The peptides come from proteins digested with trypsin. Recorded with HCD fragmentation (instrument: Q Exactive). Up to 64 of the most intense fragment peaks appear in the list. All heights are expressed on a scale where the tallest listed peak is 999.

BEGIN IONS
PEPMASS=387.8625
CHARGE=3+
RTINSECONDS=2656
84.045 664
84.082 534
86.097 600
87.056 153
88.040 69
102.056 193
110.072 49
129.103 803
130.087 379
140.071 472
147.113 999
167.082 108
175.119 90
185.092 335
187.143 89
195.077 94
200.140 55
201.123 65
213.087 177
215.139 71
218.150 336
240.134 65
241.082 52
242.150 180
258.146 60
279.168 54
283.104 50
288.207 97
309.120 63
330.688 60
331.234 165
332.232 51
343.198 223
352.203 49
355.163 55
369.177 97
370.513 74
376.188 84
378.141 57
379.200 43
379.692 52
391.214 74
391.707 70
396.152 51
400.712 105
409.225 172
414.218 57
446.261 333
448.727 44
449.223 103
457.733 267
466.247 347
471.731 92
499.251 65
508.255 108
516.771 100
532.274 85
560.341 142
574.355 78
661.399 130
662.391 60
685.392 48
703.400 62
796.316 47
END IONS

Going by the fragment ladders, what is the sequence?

Given a precursor m/z of 387.8625 and a charge of 3+, the neutral mass equals 1160.566 Da.

In the y series, reading runs from the C-terminus and begins at water plus a proton (19.018):
y1 147.113: +128.095 = K
y2 218.150: +71.037 = A
y3 331.234: +113.084 = L/I
y4 446.261: +115.027 = D
y5 574.355: +128.094 = K
y6 703.400: +129.045 = E
Delta (MH+ - last y): 458.17 = an open gap

Putting the steps together: <458.17>EKDLAK. This is not a full sequence. Any L could be I.

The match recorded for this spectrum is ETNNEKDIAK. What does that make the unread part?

458.17: ETNN, 458.176 by calculation
The whole peptide comes to 1160.567 Da, against 1160.566 measured.

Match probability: 99%
Fragment matches: 84.045 is imm E-H2O | 84.082 is imm K-NH3 | 86.097 is imm L/I | 87.056 is imm N | 88.040 is imm D | 102.056 is a1+ | 129.103 is y1-H2O+ | 130.087 is y1-NH3+ | 147.113 is y1+ | 200.140 is y2-H2O+ | 201.123 is y2-NH3+ | 213.087 is b2-H2O+ | 218.150 is y2+ | 240.134 is internal EK-H2O | 258.146 is internal EK | 279.168 is y5-NH3++ | 331.234 is y3+ | 343.198 is y6-H2O++ | 352.203 is y6++ | 400.712 is y7-NH3++ | 409.225 is y7++ | 446.261 is y4+ | 457.733 is y8-NH3++ | 466.247 is y8++ | 508.255 is y9-NH3++ | 516.771 is y9++ | 574.355 is y5+ | 685.392 is y6-H2O+ | 703.400 is y6+